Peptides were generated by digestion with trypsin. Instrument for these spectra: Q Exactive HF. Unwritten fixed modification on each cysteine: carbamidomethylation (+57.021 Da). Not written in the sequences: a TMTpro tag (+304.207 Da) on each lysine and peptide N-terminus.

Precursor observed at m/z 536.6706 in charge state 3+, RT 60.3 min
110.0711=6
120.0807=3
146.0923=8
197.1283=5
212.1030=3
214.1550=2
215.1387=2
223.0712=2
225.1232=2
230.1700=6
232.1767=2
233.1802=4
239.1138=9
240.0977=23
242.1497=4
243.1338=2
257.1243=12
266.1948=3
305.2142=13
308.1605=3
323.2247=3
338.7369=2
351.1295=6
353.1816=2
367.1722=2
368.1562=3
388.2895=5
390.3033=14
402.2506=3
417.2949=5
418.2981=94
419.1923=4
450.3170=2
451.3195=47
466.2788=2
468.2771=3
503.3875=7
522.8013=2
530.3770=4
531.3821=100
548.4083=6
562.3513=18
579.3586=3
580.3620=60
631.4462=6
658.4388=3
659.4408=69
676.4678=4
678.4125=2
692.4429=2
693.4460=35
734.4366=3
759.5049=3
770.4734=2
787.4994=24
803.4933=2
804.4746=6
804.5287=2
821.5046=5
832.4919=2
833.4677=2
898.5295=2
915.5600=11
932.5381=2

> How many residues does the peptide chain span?
Residues: 8.

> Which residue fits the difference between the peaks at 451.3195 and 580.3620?
The gap is 129.0425, which matches glutamate (E), residue mass 129.0426.

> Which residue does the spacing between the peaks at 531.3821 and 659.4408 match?
That is a gap of 128.0587, so it matches glutamine (Q) (residue mass 128.0586).

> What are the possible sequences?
{"LIQQQLEK": "near certain, 99%"}

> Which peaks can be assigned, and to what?
ion	m/z
b2	531.3821
b1	418.2981
b3	659.4408
y2	580.3620
y1	451.3195
y3	693.4460
b4	787.4994
y2-H2O	562.3513
a1	390.3033
cleaved tag	305.2142
int(QQ)	257.1243
b5	915.5600
a2	503.3875
y4-NH3	804.4746
a3	631.4462
y4	821.5046
int(IQ)	242.1497
a4	759.5049
y4-H2O++	402.2506
b5-NH3	898.5295
b4-NH3	770.4734
int(IQ-CO)	214.1550
int(LE-CO)	215.1387
y5-NH3	932.5381
int(LE)	243.1338
y4-H2O	803.4933
y5-H2O++	466.2788
int(LE-H2O)	225.1232

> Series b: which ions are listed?
b1, b2, b3, b4 and b5.